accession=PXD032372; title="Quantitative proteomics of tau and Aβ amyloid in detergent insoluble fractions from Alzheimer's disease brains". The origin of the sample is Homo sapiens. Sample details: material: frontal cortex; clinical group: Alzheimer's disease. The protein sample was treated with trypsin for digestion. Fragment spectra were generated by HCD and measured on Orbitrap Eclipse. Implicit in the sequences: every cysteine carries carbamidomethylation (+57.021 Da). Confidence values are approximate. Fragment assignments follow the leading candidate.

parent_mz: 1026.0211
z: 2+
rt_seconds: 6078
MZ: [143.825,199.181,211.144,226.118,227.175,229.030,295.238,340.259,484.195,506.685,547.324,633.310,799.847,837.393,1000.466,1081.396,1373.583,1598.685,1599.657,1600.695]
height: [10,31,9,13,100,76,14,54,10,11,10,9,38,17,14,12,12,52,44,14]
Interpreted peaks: 199.181 = a2+ | 211.144 = internal LP | 226.118 = internal PQ | 227.175 = b2+ | 340.259 = b3+ | 633.310 = y5+ | 799.847 = y13++ | 837.393 = y7+ | 1000.466 = y8+ | 1373.583 = y11+ | 1598.685 = y13+
Potential peptides: {"LLILPQEEDYGFDIEEK": "90%"}
Modified residues: none
Elemental formula: C94H143N19O32
Precursor mass error: +6.3 ppm
Matched intensity: 63%
Source protein: Phosphatidylinositol 3,4,5-trisphosphate-dependent Rac exchanger 1 protein (PREX1, Q8TCU6)
Organism: Homo sapiens